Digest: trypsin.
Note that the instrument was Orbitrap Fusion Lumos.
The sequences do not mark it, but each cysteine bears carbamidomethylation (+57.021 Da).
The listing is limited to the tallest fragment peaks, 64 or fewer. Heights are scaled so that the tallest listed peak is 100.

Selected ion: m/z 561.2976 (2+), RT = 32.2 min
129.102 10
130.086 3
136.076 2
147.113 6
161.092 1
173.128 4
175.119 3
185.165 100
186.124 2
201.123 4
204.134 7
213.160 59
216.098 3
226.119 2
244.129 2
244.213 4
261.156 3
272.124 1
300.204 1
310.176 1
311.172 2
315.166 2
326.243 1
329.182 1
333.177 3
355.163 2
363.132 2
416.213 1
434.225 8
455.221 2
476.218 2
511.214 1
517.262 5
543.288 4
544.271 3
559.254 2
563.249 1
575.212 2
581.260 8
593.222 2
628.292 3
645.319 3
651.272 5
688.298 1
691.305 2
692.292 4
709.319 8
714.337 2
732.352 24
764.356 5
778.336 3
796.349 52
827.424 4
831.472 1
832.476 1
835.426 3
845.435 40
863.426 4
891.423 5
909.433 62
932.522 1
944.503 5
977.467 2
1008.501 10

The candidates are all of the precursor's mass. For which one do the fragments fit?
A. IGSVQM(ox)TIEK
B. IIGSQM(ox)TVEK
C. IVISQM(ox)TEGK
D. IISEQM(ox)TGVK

Final answer: C, IVISQM(ox)TEGK. Matched b and y ions per candidate: 2 for A, 2 for B, 13 for C and 2 for D.

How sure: 99%
Annotation: y1-H2O at 129.102 | y1-NH3 at 130.086 | y1 at 147.113 | int(IS-CO) at 173.128 | a2 at 185.165 | y2-H2O at 186.124 | int(IS) at 201.123 | y2 at 204.134 | b2 at 213.160 | int(SQ) at 216.098 | int(ISQ-H2O) at 311.172 | y3-H2O at 315.166 | b3 at 326.243 | int(ISQ) at 329.182 | y3 at 333.177 | y6^2 at 355.163 | int(SQM(ox)) at 363.132 | y4-H2O at 416.213 | y4 at 434.225 | y8^2 at 455.221 | int(ISQM(ox)) at 476.218 | y5-CH4SO at 517.262 | y5-H2O at 563.249 | y5 at 581.260 | y6-CH4SO at 645.319 | y6-H2O at 691.305 | y6-NH3 at 692.292 | y6 at 709.319 | y7-CH4SO at 732.352 | y7-H2O at 778.336 | y7 at 796.349 | y8-CH4SO at 845.435 | y8-H2O at 891.423 | y8 at 909.433 | y9-CH4SO at 944.503 | y9 at 1008.501